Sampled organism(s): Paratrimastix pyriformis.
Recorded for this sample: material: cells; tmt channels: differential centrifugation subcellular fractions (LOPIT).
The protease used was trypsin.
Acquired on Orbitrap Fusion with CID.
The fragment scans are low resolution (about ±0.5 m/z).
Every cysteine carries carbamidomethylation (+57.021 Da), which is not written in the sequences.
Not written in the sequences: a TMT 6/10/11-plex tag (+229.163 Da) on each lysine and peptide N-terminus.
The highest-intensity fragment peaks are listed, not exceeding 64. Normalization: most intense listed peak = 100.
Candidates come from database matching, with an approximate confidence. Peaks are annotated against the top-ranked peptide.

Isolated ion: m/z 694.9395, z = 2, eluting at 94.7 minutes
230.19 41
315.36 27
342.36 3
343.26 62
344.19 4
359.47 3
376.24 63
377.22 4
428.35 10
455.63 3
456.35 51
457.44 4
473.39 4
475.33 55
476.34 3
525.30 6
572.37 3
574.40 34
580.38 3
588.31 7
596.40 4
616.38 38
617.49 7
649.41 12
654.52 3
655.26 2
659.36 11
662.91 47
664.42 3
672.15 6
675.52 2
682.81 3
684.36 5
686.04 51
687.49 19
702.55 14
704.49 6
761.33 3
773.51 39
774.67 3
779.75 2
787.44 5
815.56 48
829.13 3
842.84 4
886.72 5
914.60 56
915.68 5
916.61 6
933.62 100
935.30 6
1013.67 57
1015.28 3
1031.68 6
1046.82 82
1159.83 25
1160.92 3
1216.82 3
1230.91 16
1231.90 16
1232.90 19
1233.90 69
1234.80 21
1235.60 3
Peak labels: 376.24: y1 +K; 475.33: y2 +V; 574.40: y3 +V; 702.55: y4 +Q; 773.51: y5 +A; 933.62: y6 +C; 1046.82: y7 +I; 343.26: b1 +L; 456.35: b2 +I; 616.38: b3 +C; 687.49: b4 +A; 815.56: b5 +Q; 914.60: b6 +V; 1013.67: b7 +V; 916.61: y6-NH3; 315.36: a1; 428.35: a2; 588.31: a3; 659.36: a4; 686.04: precursor-H2O^2+; 377.22: y1 isotope; 476.34: y2 isotope; 617.49: b3 isotope; 774.67: y5 isotope; 915.68: b6 isotope
Match: LICAQVVK - very strong
Calculated monoisotopic mass: 1387.8627 Da; Precursor error: +1.3 ppm; Explained intensity: 69%; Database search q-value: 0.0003; From protein: COMM domain-containing protein (PAPYR_2134, A0ABQ8URS3); Order not shown by the fragments: none